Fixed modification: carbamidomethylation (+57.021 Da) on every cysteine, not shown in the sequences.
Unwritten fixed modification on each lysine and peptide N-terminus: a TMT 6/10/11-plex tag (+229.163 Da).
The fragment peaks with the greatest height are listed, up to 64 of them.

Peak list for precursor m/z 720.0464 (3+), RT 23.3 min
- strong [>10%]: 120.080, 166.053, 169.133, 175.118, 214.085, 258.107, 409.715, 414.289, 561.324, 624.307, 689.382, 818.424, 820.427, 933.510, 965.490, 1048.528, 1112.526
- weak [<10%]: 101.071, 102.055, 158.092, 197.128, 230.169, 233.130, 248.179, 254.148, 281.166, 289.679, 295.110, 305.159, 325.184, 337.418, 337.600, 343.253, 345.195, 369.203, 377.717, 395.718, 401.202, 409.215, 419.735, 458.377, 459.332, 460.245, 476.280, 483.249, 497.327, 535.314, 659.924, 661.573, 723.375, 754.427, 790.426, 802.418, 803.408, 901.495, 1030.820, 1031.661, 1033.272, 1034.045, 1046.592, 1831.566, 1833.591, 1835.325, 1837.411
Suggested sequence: LAM[+15.9949]QEFM[+15.9949]ILPVGASSFR
P(correct): 99%
Modified residues: oxidation on M3 and oxidation on M7; Formula: C94[13C]4H157N22[15N]O27S2; Precursor mass error: +0.4 ppm; Intensity explained: 73%; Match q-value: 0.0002; Neutral mass: 2157.117 Da; Residues the ladder does not order: G12-S14, S15-F16
Peaks accounted for:
ion	m/z
y1	175.118
y3	409.215
y6	624.307
y7	723.375
y8	820.427
y9	933.510
y10	1046.592
b1	343.253
b2	414.289
b3	561.324
b4	689.382
b5	818.424
b6	965.490
b7	1112.526
y1-NH3	158.092
y2-NH3	305.159
y8-H2O	802.418
y8-NH3	803.408
b3-CH4SO	497.327
b5-CH4SO	754.427
b6-CH4SO	901.495
b7-CH4SO	1048.528
a5	790.426
internal PV-CO	169.133
internal PV	197.128
internal PVG	254.148
internal QE	258.107
internal FM[+15.9949]	295.110
internal PVGA	325.184
imm(Q)	101.071
imm(E)	102.055
imm(F)	120.080
whole tag	230.169

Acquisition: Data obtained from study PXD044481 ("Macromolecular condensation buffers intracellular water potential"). The sample was obtained from Mus musculus. Sample conditions: material: primary lung fibroblasts; tmt channels: control, hypoosmotic, hyperosmotic, low temperature, high temperature (duplicates) mixed in one run. Proteins were proteolysed with trypsin. Data were collected with HCD fragmentation on Q Exactive.